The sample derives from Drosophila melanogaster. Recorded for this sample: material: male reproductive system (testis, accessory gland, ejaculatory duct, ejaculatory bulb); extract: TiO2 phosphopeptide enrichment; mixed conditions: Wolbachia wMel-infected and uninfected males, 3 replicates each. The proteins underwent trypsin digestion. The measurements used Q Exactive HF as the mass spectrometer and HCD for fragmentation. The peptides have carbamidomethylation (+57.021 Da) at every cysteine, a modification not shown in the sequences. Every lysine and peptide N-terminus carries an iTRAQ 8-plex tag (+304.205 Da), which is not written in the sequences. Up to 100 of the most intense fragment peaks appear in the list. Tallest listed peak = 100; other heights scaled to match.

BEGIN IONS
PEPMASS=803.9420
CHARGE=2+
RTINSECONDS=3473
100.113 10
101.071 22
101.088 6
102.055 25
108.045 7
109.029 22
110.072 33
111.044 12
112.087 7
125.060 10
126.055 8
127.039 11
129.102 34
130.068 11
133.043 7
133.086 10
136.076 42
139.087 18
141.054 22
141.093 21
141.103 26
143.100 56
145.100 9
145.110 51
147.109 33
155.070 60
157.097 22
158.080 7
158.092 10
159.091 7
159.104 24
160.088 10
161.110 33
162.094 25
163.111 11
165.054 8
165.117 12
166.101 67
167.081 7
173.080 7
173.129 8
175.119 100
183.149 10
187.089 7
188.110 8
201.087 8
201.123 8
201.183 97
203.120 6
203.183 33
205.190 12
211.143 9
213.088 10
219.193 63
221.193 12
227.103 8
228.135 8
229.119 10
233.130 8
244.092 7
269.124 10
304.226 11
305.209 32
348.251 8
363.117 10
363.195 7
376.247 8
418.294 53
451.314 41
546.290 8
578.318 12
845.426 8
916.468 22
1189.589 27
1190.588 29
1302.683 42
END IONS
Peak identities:
- 175.119: y1
- 546.290: y4
- 845.426: y7
- 916.468: y8
- 1189.589: y10
- 418.294: b1
- 578.318: b2
- 158.092: y1-NH3
- 102.055: imm. E
- 112.087: imm. R-NH3
- 133.043: imm. C(cam)
- 305.209: cleaved tag
- 1190.588: y10 isotope
Proposed peptide: LCLAVAEELER
Confidence: very high
Precursor error: -0.5 ppm
Matched intensity: 22%
Backbone bonds with an ion: 6 of 10
Neutral mass: 1605.869 Da